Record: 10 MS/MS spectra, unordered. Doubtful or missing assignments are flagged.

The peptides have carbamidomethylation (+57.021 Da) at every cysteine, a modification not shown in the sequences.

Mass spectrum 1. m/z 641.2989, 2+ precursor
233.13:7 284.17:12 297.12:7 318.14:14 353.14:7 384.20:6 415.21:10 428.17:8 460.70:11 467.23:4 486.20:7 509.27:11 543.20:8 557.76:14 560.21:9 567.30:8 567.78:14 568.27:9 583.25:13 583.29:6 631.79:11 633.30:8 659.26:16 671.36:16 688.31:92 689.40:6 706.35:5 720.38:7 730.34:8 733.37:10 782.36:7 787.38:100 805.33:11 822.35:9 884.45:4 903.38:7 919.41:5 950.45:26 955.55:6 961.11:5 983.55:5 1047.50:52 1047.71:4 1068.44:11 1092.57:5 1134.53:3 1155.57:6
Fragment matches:
  284.17 y2+
  415.21 y3+
  688.31 y6+
  787.38 y7+
  950.45 y8+
  1047.50 y9+
  1134.53 y10+
Interpretation: FSPYVSADMHK, probability 0.99
Modified residues: none
Elemental formula: C58H84N14O17S
Backbone bonds with an ion: 7 of 10
Protein match: COP9 signalosome complex subunit 1 (Gps1, Q99LD4)
Organism: Mus musculus
Termini: one end was not made by the enzyme

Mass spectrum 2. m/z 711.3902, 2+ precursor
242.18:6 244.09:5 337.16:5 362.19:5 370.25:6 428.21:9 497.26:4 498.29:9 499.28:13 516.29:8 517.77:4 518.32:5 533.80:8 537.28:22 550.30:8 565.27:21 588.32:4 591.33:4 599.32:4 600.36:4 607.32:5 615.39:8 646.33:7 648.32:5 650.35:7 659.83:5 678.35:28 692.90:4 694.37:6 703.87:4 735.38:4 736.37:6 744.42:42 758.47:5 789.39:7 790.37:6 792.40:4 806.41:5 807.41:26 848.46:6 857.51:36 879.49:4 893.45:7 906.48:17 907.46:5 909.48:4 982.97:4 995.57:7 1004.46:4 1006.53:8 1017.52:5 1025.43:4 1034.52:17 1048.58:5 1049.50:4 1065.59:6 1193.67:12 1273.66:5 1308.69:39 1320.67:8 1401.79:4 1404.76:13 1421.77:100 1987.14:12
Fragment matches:
  244.09 internal N[Deamidated]Q
  337.16 internal QAH
  428.21 b4+
  499.28 y4-NH3+
  517.77 b9++
  537.28 a5+
  565.27 b5+
  588.32 y10-H2O++
  615.39 y5+
  646.33 y11-NH3++
  678.35 b6+
  744.42 y6+
  789.39 b7-H2O+
  790.37 b7-NH3+
  807.41 b7+
  857.51 y7+
  906.48 b8+
  1006.53 a9+
  1017.52 b9-NH3+
  1034.52 b9+
  1048.58 y9-NH3+
  1065.59 y9+
  1193.67 y10+
  1308.69 y11+
  1421.77 prec+
Interpretation: LN[Deamidated]QAHLEVQQLK, probability 0.98
Modified residues: deamidation on N2
Elemental formula: C62H104N18O20
Backbone bonds with an ion: 9 of 11
Protein match: Outer dense fiber protein 2 (Odf2, A3KGV1)
Organism: Mus musculus

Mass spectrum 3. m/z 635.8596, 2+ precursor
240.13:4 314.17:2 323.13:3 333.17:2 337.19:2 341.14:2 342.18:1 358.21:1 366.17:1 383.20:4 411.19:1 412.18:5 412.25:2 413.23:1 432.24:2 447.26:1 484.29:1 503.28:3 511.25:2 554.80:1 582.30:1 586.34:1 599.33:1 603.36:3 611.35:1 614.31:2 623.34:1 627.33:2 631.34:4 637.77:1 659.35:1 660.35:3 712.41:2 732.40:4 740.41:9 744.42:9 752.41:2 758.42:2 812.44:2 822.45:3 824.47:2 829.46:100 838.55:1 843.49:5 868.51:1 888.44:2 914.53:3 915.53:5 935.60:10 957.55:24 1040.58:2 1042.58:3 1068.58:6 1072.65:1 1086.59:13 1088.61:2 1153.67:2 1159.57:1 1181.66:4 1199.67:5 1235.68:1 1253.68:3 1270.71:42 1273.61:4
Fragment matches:
  314.17 b3+
  358.21 internal PFL
  383.20 internal PER
  447.26 y4+
  586.34 y5-NH3+
  603.36 y5+
  627.33 internal PERPF
  732.40 y6+
  740.41 internal PERPFL
  812.44 y7-NH3+
  824.47 b7+
  829.46 y7+
  957.55 y8+
  1040.58 a9+
  1068.58 b9+
  1086.59 y9+
  1153.67 a10+
  1181.66 b10+
  1199.67 y10+
  1270.71 prec+
Interpretation: ALEKPERPFLA, probability 0.99
Modified residues: none
Elemental formula: C59H95N15O16
Backbone bonds with an ion: 9 of 10
Protein match: Phosphoglycerate kinase 2 (Pgk2, P09041)
Organism: Mus musculus
Termini: one end was not made by the enzyme

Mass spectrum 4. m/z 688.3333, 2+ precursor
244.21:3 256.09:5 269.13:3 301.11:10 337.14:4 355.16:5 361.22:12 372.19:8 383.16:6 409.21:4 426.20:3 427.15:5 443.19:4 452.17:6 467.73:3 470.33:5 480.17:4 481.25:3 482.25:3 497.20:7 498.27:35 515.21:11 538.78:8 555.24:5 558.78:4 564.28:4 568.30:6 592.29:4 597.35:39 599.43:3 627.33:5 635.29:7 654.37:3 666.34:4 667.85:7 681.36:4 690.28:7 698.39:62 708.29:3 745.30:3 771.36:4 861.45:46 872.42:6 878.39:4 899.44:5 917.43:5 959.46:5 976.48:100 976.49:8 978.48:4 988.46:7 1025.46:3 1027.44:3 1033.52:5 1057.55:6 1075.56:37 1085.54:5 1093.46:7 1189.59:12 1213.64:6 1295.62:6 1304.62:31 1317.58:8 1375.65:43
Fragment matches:
  301.11 b3+
  361.22 y3+
  383.16 b4-NH3+
  481.25 y4-NH3+
  497.20 b5-H2O+
  498.27 y4+
  515.21 b5+
  597.35 y5+
  681.36 y6-NH3+
  698.39 y6+
  861.45 y7+
  878.39 b8+
  959.46 y8-NH3+
  976.48 y8+
  1057.55 y9-H2O+
  1075.56 y9+
  1189.59 y10+
  1304.62 y11+
  1375.65 prec+
Interpretation: AN[Deamidated]NVDYTVHSVR, probability 0.98
Modified residues: deamidation on N2
Elemental formula: C58H90N18O21
Backbone bonds with an ion: 9 of 11
Protein match: Tripeptidyl-peptidase 2 (Tpp2, Q64514)
Organism: Mus musculus

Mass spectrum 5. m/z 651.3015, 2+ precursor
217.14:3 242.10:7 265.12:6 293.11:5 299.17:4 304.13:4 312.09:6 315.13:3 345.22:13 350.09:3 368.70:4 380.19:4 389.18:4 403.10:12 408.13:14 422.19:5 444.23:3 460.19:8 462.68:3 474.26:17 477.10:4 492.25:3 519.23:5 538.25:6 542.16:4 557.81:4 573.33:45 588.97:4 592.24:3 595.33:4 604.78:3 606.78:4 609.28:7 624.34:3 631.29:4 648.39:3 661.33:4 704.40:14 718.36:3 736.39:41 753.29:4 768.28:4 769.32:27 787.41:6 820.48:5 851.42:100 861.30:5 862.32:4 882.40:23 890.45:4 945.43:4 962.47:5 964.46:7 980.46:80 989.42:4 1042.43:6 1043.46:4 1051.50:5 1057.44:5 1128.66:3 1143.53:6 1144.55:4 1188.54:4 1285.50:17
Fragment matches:
  265.12 internal TY
  293.11 internal YE
  304.13 b3-H2O+
  345.22 y3+
  368.70 y6++
  474.26 y4+
  573.33 y5+
  736.39 y6+
  851.42 y7+
  980.46 y8+
  1143.53 y9+
Interpretation: GTYEDYVEGLR, probability 0.99
Modified residues: none
Elemental formula: C57H84N14O21
Backbone bonds with an ion: 7 of 10
Protein match: Myosin light polypeptide 6 (Myl6, Q60605)
Organism: Mus musculus
Termini: one end was not made by the enzyme

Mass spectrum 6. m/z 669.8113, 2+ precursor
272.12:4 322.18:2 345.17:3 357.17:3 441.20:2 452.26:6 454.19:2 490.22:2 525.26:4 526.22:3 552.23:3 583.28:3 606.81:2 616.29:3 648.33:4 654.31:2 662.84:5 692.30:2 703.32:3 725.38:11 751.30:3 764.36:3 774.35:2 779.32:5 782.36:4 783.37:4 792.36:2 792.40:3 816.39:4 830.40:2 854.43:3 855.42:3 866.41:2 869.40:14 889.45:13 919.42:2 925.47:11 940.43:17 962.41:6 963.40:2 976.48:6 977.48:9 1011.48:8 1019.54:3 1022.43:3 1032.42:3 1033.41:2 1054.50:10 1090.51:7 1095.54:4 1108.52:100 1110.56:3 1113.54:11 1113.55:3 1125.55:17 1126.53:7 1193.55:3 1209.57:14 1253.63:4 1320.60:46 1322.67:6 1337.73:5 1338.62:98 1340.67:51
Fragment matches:
  272.12 internal PSS
  779.32 b8+
  782.36 y8+
  869.40 y9+
  940.43 y10+
  963.40 b10+
  1011.48 y11+
  1032.42 b11-H2O+
  1090.51 y12-H2O+
  1108.52 y12+
  1209.57 y13+
  1338.62 prec+
Interpretation: ETPAASEAPSSAAK and a sodium ion in place of a proton (+21.982 Da), position not fixed by the fragments, probability 0.90
Protein match: Brain acid soluble protein 1 (Basp1, Q91XV3)
Organism: Mus musculus

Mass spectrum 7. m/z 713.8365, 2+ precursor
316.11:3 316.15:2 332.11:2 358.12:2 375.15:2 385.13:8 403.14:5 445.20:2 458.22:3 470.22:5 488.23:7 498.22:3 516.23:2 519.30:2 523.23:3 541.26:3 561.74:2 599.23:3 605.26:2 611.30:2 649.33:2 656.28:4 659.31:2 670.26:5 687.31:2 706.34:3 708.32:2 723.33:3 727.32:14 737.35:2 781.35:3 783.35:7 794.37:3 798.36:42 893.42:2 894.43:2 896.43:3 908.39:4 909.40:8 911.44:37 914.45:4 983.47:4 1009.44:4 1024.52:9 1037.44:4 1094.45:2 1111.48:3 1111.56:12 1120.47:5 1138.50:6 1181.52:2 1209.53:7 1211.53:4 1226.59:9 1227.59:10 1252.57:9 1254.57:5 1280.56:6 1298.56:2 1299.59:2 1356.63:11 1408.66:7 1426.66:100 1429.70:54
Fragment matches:
  316.11 b3+
  332.11 internal EDS
  375.15 a4+
  385.13 b4-H2O+
  403.14 b4+
  488.23 a5+
  498.22 b5-H2O+
  516.23 b5+
  541.26 y5+
  611.30 b6-H2O+
  656.28 y6+
  727.32 y7+
  798.36 y8+
  893.42 y9-H2O+
  894.43 y9-NH3+
  911.44 y9+
  1009.44 a10+
  1024.52 y10+
  1037.44 b10+
  1111.56 y11+
  1120.47 b11-H2O+
  1138.50 b11+
  1209.53 b12+
  1226.59 y12+
  1227.59 y12+ iso1
  1252.57 a13+
  1280.56 b13+
  1426.66 prec+
Interpretation: AEDSLLAADETAAK plus a sodium ion in place of a proton (+21.982 Da), site not determined, probability 0.90
Protein match: Tropomyosin 1, alpha (Tpm1, F8WID5)
Organism: Mus musculus

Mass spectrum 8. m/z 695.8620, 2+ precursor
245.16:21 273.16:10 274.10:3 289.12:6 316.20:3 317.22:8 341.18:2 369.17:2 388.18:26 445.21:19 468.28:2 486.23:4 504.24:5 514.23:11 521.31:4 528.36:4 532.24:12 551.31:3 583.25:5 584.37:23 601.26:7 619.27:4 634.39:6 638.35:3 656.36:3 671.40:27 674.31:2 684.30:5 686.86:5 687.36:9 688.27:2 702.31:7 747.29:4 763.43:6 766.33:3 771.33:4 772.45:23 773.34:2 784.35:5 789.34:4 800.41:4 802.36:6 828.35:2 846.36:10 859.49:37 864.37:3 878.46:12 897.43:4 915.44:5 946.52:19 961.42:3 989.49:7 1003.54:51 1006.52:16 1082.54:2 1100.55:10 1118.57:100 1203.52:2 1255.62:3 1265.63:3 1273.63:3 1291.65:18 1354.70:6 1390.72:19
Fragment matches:
  245.16 a2+
  273.16 b2+
  317.22 y3+
  388.18 b3+
  445.21 b4+
  504.24 a5+
  514.23 b5-H2O+
  532.24 b5+
  584.37 y6+
  601.26 b6-H2O+
  619.27 b6+
  671.40 y7+
  686.86 prec-H2O++
  687.36 prec-H2O++ iso1
  702.31 b7-H2O+
  772.45 y8+
  789.34 b8-H2O+
  846.36 b9-H2O+
  859.49 y9+
  864.37 b9+
  946.52 y10+
  961.42 b10+
  1003.54 y11+
  1100.55 y12-H2O+
  1118.57 y12+
  1265.63 y13+
  1390.72 prec+
Interpretation: [Delta:H(2)C(2)]-VFDGSSTSGPLLGK, probability 0.55

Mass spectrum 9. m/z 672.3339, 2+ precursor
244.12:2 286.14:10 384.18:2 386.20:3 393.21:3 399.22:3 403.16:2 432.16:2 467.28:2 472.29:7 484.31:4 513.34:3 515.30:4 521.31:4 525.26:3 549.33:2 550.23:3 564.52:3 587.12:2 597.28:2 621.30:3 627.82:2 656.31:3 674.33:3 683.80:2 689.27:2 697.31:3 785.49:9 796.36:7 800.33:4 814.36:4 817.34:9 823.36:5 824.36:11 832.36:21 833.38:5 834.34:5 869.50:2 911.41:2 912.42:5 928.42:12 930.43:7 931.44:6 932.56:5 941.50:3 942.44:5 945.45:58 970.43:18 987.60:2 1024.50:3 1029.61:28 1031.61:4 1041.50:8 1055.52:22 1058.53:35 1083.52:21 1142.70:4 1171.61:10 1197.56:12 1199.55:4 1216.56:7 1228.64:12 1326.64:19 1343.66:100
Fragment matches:
  286.14 b3+
  399.22 b4+
  521.31 y4+
  814.36 y6-H2O+
  823.36 b7+
  832.36 y6+
  928.42 y7-NH3+
  942.44 a8+
  945.45 y7+
  970.43 b8+
  1041.50 y8-NH3+
  1055.52 a9+
  1058.53 y8+
  1083.52 b9+
  1171.61 y9+
  1197.56 b10+
  1228.64 y10+
  1343.66 prec+
Interpretation: DGIILCEFINK + a sodium ion in place of a proton (+21.982 Da) (site open), probability 0.90
Protein match: Calponin-1 (Cnn1, Q08091)
Organism: Mus musculus

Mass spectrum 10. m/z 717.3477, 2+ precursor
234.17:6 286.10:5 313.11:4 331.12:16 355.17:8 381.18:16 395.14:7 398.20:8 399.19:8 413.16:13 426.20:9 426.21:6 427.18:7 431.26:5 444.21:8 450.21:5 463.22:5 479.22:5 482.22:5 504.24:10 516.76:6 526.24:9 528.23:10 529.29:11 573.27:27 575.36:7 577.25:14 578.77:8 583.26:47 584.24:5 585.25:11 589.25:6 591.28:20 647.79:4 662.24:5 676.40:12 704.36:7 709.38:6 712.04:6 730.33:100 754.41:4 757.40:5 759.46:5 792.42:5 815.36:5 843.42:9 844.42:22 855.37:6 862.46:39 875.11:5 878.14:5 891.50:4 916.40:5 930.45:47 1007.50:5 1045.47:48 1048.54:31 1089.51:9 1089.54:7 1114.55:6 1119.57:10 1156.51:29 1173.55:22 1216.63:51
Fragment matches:
  331.12 internal QDS
  413.16 y3+
  431.26 internal IFGL
  444.21 internal IQDS
  463.22 internal DSIF
  504.24 b4+
  526.24 y4+
  573.27 b5-H2O+
  578.77 y10-NH3++
  583.26 y5+
  591.28 b5+
  704.36 b6+
  730.33 y6+
  843.42 y7+
  930.45 y8+
  1045.47 y9+
  1156.51 y10-NH3+
  1173.55 y10+
Interpretation: FIQDSIFGLCPH, probability 0.99
Modified residues: only the fixed ones
Elemental formula: C66H96N16O18S
Backbone bonds with an ion: 8 of 11
Protein match: Protein disulfide-isomerase A3 (Pdia3, P27773)
Organism: Mus musculus
Termini: one end was not made by the enzyme

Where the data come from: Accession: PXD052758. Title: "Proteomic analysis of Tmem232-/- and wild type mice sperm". Material from Mus musculus was analysed. Protease for the digest: trypsin. The spectra were recorded on timsTOF Pro. The software merged each recognised isotope cluster into one peak at charge 1.